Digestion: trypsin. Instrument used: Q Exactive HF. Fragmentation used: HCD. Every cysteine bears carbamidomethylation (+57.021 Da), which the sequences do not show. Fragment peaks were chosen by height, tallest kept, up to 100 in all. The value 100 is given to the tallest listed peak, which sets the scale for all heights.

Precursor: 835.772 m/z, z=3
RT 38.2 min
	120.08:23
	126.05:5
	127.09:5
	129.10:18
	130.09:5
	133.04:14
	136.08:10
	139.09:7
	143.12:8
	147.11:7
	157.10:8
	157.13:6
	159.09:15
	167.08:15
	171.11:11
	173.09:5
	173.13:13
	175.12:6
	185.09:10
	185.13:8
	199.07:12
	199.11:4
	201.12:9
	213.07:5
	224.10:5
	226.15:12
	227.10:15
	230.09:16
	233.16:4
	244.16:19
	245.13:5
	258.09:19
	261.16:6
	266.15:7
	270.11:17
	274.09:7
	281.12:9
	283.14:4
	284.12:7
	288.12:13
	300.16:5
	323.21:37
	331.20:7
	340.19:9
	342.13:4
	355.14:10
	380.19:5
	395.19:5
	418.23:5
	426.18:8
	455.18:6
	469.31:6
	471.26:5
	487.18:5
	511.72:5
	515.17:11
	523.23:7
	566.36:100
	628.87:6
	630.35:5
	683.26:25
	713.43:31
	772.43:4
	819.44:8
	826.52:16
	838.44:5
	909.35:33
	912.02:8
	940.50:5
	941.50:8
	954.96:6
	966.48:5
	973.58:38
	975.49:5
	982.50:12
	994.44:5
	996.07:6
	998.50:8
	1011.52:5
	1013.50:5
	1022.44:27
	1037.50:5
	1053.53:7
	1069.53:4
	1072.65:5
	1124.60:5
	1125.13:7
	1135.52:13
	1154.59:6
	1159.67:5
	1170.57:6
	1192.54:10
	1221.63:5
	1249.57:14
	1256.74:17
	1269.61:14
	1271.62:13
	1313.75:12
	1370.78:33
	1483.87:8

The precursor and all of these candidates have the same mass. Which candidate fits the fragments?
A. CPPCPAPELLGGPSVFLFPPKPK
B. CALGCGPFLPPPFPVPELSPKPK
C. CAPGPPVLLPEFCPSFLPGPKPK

A, which is CPPCPAPELLGGPSVFLFPPKPK. Matched fragment ions of the b and y series: 26 for A, 3 for B and 3 for C.

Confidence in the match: very likely
What each peak is: 120.08 imm. F, 129.10 y1-18, 130.09 y1-17, 133.04 a1, 143.12 internal-LG-28, 147.11 y1, 157.10 internal-PS-28, 167.08 internal-PS-18, 171.11 internal-LG, 185.09 internal-PS, 199.11 internal-PE-28, 226.15 y2-18, 227.10 internal-PE, 230.09 a2, 233.16 internal-FL-28, 244.16 y2, 245.13 internal-FP, 258.09 b2, 261.16 internal-FL, 266.15 internal-PAP, 323.21 internal-PPK, 340.19 internal-PEL, 355.14 b3, 395.19 internal-PAPE, 426.18 internal-PCPA, 469.31 y4, 487.18 a4, 515.17 b4, 523.23 internal-PPCPA, 566.36 y5, 628.87 y11^2, 683.26 b6, 713.43 y6, 826.52 y7, 909.35 b8, 912.02 y17^2, 973.58 y8, 994.44 a9, 996.07 y19^2, 1022.44 b9, 1072.65 y9, 1124.60 y21^2, 1135.52 b10, 1159.67 y10, 1192.54 b11, 1249.57 b12, 1256.74 y11, 1313.75 y12, 1370.78 y13, 1483.87 y14